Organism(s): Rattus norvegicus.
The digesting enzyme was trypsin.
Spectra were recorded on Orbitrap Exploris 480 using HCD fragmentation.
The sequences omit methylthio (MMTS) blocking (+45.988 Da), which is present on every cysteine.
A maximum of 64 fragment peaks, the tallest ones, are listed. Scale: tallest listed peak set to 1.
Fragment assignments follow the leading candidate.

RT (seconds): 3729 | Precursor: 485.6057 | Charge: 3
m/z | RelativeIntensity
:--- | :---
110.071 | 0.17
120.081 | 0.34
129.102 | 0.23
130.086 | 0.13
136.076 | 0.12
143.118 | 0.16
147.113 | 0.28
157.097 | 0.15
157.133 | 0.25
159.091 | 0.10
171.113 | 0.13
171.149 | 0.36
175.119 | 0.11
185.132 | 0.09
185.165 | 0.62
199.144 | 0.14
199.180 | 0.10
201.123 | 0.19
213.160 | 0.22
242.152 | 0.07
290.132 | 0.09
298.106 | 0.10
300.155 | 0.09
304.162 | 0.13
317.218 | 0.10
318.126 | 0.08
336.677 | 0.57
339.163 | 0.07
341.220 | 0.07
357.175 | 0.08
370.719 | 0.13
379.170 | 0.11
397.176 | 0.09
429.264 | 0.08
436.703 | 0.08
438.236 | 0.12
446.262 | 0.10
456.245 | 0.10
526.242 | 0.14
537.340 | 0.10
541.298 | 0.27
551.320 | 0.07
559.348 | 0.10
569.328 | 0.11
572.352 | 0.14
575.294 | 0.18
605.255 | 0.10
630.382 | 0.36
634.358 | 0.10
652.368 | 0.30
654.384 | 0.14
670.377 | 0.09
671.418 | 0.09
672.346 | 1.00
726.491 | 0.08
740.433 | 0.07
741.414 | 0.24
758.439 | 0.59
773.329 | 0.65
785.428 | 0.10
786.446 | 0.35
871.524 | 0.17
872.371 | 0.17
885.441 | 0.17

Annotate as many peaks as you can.
y1 +K 147.113; y5 575.294; y6 +P 672.346; y6 2+ 336.677; y7 +I 785.428; b4 357.175; b5 +V 456.245; b6 +L 569.328; b7 +T 670.377; y1-H2O 129.102; y1-NH3 130.086; b4-H2O 339.163; b5-H2O 438.236; b6-H2O 551.320; b7-H2O 652.368; a2 157.097; internal PGSH 379.170; internal PGSHF 526.242; imm(H) 110.071; imm(F) 120.081

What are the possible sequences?
SPATVLTIPGSHFK
Est. probability: 0.99
Another precursor seems to contribute: VLQALEGLK, 2+, precursor 485.80. Ions: b2 213.160; y3 317.218; b3 341.220; y4 446.262; y5 559.348; y6 630.382; b6 654.384; y7 758.439; y8 871.524